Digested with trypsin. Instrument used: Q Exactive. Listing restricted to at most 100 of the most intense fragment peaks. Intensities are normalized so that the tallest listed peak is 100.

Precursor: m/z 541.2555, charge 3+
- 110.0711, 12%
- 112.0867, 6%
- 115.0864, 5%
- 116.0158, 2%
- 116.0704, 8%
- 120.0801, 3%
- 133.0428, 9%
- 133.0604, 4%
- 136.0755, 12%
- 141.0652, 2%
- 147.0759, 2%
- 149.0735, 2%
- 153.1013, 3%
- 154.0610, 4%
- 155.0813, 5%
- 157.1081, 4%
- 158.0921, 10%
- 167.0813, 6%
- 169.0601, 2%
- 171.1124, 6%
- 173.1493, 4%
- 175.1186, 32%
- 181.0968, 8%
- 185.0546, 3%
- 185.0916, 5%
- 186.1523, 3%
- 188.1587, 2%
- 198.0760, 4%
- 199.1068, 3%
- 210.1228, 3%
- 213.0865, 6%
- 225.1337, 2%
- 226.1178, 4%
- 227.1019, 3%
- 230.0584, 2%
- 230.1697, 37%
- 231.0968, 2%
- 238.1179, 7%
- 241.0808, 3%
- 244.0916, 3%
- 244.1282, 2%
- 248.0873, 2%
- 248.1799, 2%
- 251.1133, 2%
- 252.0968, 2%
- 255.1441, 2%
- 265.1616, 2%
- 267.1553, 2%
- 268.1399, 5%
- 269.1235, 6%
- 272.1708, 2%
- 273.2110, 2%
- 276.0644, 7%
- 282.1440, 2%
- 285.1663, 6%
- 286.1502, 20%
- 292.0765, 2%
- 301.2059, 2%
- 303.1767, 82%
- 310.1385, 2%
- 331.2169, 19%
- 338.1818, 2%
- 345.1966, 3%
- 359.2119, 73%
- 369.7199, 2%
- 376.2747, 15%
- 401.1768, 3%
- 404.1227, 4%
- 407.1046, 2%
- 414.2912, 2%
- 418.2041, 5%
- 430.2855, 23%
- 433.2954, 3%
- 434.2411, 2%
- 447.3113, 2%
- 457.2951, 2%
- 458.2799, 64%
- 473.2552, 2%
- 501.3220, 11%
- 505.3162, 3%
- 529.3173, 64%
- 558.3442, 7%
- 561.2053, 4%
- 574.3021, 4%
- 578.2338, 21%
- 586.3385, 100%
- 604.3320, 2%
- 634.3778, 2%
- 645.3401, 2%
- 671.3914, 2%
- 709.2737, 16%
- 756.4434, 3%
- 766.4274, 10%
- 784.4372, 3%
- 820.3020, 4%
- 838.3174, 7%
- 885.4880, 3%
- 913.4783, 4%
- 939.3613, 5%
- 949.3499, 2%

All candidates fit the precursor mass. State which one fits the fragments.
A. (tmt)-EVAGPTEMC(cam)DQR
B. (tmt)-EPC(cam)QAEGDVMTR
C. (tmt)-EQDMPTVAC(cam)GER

A, i.e. (tmt)-EVAGPTEMC(cam)DQR. Counting the matched b and y ions gives 13 for A, 2 for B and 3 for C.

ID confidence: 0.99
Assigned peaks:
y1+	175.12
y2+	303.18
y3+	418.20
y4+	578.23
y5+	709.27
y6+	838.32
y7+	939.36
b1+	359.21
b2+	458.28
b3+	529.32
b4+	586.34
b6+	784.44
b7+	913.48
y1-H2O+	157.11
y1-NH3+	158.09
y2-H2O+	285.17
y2-NH3+	286.15
y3-NH3+	401.18
y4-NH3+	561.21
y6-H2O+	820.30
b6-H2O+	766.43
a1+	331.22
a2+	430.29
a3+	501.32
a4+	558.34
a6+	756.44
a7+	885.49
GP internal	155.08
VA internal	171.11
PT-H2O internal	181.10
PT internal	199.11
TE-H2O internal	213.09
AGP internal	226.12
TE internal	231.10
DQ internal	244.09
C(cam)D internal	276.06
MC(cam) internal	292.08
C(cam)DQ internal	404.12
MC(cam)D internal	407.10
R-NH3 immonium	112.09
C(cam) immonium	133.04
cleaved tag	230.17